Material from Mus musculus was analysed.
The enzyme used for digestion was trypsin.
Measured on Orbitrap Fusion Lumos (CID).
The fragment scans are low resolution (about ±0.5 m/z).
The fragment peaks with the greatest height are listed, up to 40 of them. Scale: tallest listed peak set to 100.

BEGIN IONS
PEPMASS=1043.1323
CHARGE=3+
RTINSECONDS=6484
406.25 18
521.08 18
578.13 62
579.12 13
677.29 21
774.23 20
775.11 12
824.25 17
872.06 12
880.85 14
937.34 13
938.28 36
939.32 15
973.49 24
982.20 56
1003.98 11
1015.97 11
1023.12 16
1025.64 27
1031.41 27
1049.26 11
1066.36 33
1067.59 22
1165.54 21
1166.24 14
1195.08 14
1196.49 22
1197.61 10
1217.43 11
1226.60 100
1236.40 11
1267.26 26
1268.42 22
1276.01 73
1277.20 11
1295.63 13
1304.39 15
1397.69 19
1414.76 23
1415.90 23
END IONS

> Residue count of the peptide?
26 residues.

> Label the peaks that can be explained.
406.25 is y3 +AC(cam)R | 521.08 is y4 +D | 578.13 is y5 +G | 677.29 is y6 +V | 824.25 is y7 +F | 938.28 is y8 +N | 1066.36 is y9 +Q | 1165.54 is y10 +V | 1236.40 is y11 +A | 774.23 is b5 | 937.34 is b6 +Y | 1196.49 is b9 +DGS | 1414.76 is b11 +AF | 880.85 is b14 2+ +C(cam)AD | 982.20 is b16 2+ +MA | 1031.41 is b17 2+ +V | 1276.01 is b21 2+ | 1304.39 is b22 2+ +G | 1049.26 is y9-NH3 | 872.06 is b14-H2O 2+ | 579.12 is y5 M+1 | 775.11 is b5 M+1 | 939.32 is y8 M+1 | 1197.61 is b9 M+1 | 1415.90 is b11 M+1

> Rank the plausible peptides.
  (tmt)-ETSNIYDGSAFC(cam)ADMAVQNFVGDAC(cam)R, high, 99%